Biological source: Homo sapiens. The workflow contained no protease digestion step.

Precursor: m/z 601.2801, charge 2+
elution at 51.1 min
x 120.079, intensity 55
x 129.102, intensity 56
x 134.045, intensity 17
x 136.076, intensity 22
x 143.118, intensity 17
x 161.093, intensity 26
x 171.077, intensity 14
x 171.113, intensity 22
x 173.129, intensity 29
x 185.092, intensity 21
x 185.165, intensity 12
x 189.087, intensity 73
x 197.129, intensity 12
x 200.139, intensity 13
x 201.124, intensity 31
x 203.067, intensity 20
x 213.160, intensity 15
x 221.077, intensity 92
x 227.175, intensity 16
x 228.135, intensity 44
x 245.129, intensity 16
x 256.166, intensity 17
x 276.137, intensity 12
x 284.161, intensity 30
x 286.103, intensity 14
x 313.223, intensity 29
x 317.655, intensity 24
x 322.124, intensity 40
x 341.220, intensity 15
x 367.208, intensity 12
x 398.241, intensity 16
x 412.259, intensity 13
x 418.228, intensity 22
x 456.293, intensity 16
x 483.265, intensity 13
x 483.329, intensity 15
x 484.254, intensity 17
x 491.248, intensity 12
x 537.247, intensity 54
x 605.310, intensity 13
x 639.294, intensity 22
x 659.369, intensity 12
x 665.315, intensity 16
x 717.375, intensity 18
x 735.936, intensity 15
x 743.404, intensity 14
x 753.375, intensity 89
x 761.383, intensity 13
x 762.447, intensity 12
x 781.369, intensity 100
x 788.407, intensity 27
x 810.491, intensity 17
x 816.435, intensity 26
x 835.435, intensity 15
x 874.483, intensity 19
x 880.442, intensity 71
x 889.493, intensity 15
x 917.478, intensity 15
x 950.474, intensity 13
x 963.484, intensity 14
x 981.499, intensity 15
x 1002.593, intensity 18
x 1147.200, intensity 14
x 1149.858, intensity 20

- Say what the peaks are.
  134.045,y(1)
221.077,y(2)
322.124,y(3)
665.315,y(6)
276.137,b(2)
537.247,b(4)
317.655,b(5)^2+
781.369,b(6)
880.442,b(7)
981.499,b(8)
491.248,b(8)^2+
203.067,y(2)-H2O
717.375,b(6)-CH4SO
816.435,b(7)-CH4SO
963.484,b(8)-H2O
753.375,a(6)
120.079,immonium F

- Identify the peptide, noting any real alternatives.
  M(ox)KFNPFVTSD
Certainty: very high